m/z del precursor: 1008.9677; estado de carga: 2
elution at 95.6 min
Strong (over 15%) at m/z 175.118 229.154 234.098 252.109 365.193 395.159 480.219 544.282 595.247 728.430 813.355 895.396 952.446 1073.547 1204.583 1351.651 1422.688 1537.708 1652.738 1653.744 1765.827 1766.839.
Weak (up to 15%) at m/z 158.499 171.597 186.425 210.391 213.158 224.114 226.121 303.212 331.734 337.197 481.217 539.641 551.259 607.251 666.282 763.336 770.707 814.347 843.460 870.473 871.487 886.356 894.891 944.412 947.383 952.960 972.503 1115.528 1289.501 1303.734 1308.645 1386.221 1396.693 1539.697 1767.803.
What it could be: {"GGHIN[Deamidated]DAFMTEDERLTPL": 0.99}
Modifications: deamidation on N5 | Chemical formula: C86H133N23O31S | Share of listed intensity explained: 68% | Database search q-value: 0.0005 | From protein: Collectrin (CLTRN, Q9HBJ8) | Residues: 205-222 | Taxon: Homo sapiens | Neutral mass: 2015.921 Da | Order not shown by the fragments: G1-H3, E13-T16, P17-L18
Fragment matches: 224.114 is a3; 229.154 is y2; 234.098 is b3-18; 252.109 is b3; 337.197 is a4; 365.193 is b4; 480.219 is b5; 595.247 is b6; 666.282 is b7; 728.430 is y6; 813.355 is b8; 843.460 is y7; 894.891 is b16^2; 895.396 is b16^2 isotope; 972.503 is y8; 1073.547 is y9; 1204.583 is y10; 1289.501 is b12; 1351.651 is y11; 1422.688 is y12; 1537.708 is y13; 1652.738 is y14; 1653.744 is y14 isotope; 1765.827 is y15; 1766.839 is y15 isotope

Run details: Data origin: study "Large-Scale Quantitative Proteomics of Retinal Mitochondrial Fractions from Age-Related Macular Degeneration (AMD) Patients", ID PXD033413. Organism(s): Homo sapiens. The proteins were cleaved with trypsin. The experiment used Orbitrap Fusion Lumos as its mass spectrometer.